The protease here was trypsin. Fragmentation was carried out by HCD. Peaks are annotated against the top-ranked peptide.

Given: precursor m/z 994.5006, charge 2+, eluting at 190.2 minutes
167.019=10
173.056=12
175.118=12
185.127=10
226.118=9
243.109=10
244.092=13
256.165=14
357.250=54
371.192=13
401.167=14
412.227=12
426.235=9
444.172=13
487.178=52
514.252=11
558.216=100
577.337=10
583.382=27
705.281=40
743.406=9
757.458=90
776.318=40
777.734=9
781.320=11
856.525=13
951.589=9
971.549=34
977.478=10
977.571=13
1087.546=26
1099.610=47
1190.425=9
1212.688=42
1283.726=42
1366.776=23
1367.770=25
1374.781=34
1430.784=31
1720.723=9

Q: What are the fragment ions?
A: y1 +R at 175.12; y7 at 757.46; y8 +V at 856.53; y9 +D at 971.55; y10 +Q at 1099.61; y11 +L at 1212.69; y12 +A at 1283.73; y13 +F at 1430.78; b2 +[+43.0058]-AQ at 243.11; b4 +DE at 487.18; b5 +A at 558.22; b6 +F at 705.28; b7 +A at 776.32; internal AL at 185.13; internal QD at 244.09; internal QDEA at 444.17

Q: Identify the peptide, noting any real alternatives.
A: [+43.0058]-AQDEAFALQDVPLSSVVR [fairly high]

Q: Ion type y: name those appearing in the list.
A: y1, y7, y8, y9, y10, y11, y12 and y13.

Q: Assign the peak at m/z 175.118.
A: Ion: y1. m/z: 175.118. Corresponds to the last residue (R), charge 1+.

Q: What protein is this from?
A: Large ribosomal subunit protein uL11m (MRPL11, Q9Y3B7), residues 125 to 142.

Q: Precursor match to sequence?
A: That is an error of -7.3 ppm, since the calculated m/z is 994.5078.